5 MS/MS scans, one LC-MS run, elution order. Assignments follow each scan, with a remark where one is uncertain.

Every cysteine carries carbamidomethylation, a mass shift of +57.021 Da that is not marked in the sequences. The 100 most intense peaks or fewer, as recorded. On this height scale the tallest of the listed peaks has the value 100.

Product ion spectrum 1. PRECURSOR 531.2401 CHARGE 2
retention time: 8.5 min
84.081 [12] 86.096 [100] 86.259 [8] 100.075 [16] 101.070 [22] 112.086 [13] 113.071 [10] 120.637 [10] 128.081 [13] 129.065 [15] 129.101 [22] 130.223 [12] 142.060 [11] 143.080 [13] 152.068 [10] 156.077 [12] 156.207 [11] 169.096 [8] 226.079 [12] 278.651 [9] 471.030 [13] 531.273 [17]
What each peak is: nothing assigned
Rank 1: no reliable match

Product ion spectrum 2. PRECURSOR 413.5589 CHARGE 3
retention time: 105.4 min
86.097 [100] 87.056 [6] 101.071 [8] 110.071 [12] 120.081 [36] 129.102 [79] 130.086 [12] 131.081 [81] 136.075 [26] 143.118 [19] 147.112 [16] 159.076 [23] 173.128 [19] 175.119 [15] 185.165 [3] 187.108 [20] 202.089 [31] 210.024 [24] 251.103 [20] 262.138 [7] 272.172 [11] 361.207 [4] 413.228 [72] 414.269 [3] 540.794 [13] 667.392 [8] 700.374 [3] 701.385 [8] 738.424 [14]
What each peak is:
* 147.112 = y1 +K
* 262.138 = y2 +D
* 361.207 = y3 +V
* 540.794 = y9^2
* 159.076 = b2 +AS
* 129.102 = y1-H2O
* 130.086 = y1-NH3
* 131.081 = a2
* 86.097 = imm(L/I)
* 136.075 = imm(Y)
Rank 1: ASSIKDYLVDK
Conf.: fairly high
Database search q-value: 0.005; Species: Pseudomonas putida

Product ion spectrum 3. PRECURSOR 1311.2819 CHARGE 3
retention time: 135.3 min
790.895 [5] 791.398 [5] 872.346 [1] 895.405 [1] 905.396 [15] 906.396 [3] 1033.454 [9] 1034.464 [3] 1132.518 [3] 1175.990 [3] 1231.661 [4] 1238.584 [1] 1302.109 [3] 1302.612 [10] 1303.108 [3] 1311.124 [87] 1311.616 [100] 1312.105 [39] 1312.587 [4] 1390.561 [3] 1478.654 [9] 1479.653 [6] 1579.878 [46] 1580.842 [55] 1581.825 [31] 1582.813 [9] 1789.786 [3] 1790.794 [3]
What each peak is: nothing assigned
Rank 1: unidentified

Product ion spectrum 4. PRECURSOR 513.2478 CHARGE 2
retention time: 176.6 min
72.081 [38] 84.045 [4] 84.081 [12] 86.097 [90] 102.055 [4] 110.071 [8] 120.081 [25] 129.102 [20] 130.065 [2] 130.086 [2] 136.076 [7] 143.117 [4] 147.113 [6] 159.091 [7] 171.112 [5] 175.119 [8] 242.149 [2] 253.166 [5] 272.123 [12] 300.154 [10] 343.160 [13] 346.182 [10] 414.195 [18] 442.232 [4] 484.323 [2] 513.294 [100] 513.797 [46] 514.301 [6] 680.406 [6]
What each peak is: nothing assigned
Rank 1: unidentified

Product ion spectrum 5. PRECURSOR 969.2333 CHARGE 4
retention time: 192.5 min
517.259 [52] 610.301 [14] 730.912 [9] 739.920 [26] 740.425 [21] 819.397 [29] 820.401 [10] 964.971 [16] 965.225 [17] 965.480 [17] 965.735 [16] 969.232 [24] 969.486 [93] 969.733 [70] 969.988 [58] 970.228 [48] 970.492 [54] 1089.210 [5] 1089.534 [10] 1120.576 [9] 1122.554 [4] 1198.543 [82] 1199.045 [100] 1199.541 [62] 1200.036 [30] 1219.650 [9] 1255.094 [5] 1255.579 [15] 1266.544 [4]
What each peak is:
* 517.259 = y5
* 1120.576 = y10
* 1198.543 = y22^2
* 1255.094 = y23^2 +L
* 610.301 = b5
* 739.920 = b14^2
* 1219.650 = b12-H2O
* 730.912 = b14-H2O^2
* 964.971 = precursor-NH3^4
* 969.232 = precursor^4
* 740.425 = b14^2 13C
* 965.225 = precursor-NH3^4 13C
* 965.480 = precursor-NH3^4 13C2
* 965.735 = precursor-NH3^4 13C3
* 969.486 = precursor^4 13C
* 969.733 = precursor^4 13C2
* 969.988 = precursor^4 13C3
* 1199.045 = y22^2 13C
* 1199.541 = y22^2 13C2
* 1200.036 = y22^2 13C3
Rank 1: EIMHVVSGALTVKLPGSDNWETFNAGDKFNVPADSK
Conf.: low

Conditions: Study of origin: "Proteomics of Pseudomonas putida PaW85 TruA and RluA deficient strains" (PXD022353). The biological material was derived from Pseudomonas putida KT2440. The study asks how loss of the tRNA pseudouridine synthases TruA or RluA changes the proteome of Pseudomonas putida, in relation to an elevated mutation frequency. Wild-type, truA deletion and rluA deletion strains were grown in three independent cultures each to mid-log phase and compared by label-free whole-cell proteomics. Cells grown in M9 glucose + casamino acids to mid-log (OD580 ~1.0); whole-cell proteome trypsin digested; label-free LC-MS/MS on Agilent 1200 nanoLC with LTQ Orbitrap XL; MaxQuant/Perseus quantification. Sample details: strain: PaW85 (KT2440 isogenic); material: whole cells; genotype: rluA deletion; medium: M9 glucose + casamino acids; time: mid-log phase. The digest was prepared with trypsin. Instrument for these spectra: LTQ Orbitrap XL.